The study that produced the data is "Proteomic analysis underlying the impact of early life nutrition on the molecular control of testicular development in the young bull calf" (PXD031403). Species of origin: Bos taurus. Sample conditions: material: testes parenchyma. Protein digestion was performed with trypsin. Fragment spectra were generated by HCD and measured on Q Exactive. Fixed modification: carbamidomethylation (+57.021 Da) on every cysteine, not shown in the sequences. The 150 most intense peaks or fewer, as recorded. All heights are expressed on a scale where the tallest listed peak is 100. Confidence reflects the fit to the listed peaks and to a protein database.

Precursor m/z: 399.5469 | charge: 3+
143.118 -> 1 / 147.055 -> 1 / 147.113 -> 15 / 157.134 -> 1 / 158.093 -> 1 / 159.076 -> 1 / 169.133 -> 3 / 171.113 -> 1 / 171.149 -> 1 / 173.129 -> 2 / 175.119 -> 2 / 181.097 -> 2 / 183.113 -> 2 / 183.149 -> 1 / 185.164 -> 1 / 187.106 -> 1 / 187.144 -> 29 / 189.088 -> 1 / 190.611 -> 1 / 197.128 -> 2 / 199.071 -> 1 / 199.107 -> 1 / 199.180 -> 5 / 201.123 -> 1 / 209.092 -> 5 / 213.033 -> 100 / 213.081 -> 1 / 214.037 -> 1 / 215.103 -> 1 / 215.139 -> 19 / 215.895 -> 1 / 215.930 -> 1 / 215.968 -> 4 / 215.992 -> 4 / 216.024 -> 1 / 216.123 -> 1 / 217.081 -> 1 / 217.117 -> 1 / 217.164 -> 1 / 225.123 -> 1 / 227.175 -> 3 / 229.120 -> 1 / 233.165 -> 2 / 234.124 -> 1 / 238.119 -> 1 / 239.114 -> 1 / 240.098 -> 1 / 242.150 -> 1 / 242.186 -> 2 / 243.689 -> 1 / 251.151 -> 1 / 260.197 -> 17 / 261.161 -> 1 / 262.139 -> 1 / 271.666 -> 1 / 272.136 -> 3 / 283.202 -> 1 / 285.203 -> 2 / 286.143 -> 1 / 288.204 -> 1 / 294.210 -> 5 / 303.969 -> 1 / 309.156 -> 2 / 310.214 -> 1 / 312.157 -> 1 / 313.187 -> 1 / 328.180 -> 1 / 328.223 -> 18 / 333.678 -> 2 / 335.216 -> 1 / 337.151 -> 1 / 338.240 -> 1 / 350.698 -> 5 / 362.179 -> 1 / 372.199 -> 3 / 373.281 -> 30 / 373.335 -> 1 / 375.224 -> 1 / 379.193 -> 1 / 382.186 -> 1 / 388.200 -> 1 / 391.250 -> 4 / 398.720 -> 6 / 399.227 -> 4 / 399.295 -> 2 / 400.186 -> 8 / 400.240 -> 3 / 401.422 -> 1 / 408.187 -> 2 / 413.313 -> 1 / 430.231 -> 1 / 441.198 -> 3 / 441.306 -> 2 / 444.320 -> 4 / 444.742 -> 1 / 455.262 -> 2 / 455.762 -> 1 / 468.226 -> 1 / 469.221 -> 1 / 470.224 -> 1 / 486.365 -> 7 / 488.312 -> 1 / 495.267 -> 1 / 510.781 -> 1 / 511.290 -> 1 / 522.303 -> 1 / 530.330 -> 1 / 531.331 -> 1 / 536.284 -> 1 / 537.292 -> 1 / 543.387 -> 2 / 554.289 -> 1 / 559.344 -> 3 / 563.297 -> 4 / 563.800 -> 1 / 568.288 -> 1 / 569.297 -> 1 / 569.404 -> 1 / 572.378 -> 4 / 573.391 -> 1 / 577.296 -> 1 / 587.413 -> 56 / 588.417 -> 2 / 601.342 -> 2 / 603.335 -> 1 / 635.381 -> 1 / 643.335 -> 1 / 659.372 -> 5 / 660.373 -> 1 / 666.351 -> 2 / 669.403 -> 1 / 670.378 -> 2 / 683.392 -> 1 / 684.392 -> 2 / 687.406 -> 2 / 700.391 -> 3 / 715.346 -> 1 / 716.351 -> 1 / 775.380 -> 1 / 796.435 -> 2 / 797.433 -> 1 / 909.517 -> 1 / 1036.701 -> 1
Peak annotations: {"175.119": "y1", "288.204": "y2", "530.330": "y4", "659.372": "y5", "796.435": "y6", "909.517": "y7", "455.262": "y7²⁺", "563.297": "y9²⁺", "159.076": "b2", "158.093": "y1-NH3", "510.781": "y8-H2O²⁺", "554.289": "y9-H2O²⁺", "455.762": "y7²⁺ M+1", "563.800": "y9²⁺ M+1", "660.373": "y5 M+1", "797.433": "y6 M+1"}
Possible sequences:
1. ASELHEEILR | 0.90
Monoisotopic mass: 1195.6197 Da | Precursor mass error: -0.7 ppm | Cleavages seen: 8 of 9 | Species: Bos taurus | Precursor neutral mass: 1195.619 Da